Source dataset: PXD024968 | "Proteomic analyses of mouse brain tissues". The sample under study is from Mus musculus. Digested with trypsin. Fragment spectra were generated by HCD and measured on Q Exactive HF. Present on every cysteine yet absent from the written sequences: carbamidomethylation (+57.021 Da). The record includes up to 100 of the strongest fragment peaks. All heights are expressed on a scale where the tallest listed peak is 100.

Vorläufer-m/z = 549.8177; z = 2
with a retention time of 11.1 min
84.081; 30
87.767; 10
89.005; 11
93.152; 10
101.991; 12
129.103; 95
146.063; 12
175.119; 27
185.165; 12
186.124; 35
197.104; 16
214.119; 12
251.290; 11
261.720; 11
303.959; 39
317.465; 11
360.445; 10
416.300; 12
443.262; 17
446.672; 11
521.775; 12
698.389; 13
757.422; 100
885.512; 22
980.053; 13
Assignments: y6 = 757.422, a2 = 186.124, K-NH3 immonium = 84.081, y1 = 175.119, y7 = 885.512, y7²⁺ = 443.262, y3 = 416.300, b2 = 214.119
Candidates: {"NVKPEDIKR": "98%"}
Modifications: none; Formula: C47H83N15O15; Matched intensity: 45%; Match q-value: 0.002; Taxon: Mus musculus; Neutral mass: 1097.621 Da